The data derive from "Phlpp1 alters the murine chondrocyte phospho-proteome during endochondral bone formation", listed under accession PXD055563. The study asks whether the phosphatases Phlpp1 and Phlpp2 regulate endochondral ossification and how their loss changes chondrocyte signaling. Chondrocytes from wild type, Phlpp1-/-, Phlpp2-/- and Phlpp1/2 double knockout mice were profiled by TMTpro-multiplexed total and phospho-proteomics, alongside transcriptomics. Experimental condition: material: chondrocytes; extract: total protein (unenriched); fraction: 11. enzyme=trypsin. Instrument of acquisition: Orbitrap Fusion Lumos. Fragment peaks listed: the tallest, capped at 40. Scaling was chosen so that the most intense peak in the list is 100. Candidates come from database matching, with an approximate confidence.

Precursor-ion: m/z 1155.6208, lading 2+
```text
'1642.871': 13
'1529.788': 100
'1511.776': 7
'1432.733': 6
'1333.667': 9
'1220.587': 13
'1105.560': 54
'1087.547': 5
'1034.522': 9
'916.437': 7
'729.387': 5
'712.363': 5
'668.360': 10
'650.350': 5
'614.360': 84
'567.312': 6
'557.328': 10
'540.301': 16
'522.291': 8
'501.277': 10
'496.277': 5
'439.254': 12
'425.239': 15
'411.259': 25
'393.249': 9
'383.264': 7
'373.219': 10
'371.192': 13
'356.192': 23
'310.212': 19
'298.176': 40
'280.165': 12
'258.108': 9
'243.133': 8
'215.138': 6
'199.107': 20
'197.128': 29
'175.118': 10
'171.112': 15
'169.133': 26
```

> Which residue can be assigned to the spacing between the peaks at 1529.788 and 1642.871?
A residue mass of 113.084, that of leucine or isoleucine (L/I), matches the observed gap of 113.083.

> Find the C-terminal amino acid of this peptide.
The residue is arginine (R).

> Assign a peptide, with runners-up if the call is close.
TPVLEQLPVLDASFADLGAPTR
Estimated probability: 99%
Lower-ranked matches: none

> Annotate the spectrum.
{"175.118": "y1+", "373.219": "y3+", "501.277": "y5+", "614.360": "y6+", "729.387": "y7+", "1034.522": "y10+", "1105.560": "y11+", "1220.587": "y12+", "1333.667": "y13+", "1432.733": "y14+", "1529.788": "y15+", "1642.871": "y16+", "199.107": "b2+", "298.176": "b3+", "411.259": "b4+", "540.301": "b5+", "668.360": "b6+", "356.192": "y3-NH3+", "712.363": "y7-NH3+", "1087.547": "y11-H2O+", "1511.776": "y15-H2O+", "280.165": "b3-H2O+", "393.249": "b4-H2O+", "522.291": "b5-H2O+", "650.350": "b6-H2O+", "171.112": "a2+", "383.264": "a4+", "169.133": "internal PV-CO", "197.128": "internal PV", "215.138": "internal LE-CO", "243.133": "internal LE", "258.108": "internal EQ", "310.212": "internal PVL", "371.192": "internal LEQ", "425.239": "internal PVLD", "439.254": "internal PVLE", "496.277": "internal PVLDA", "567.312": "internal PVLEQ"}

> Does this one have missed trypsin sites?
No site was missed.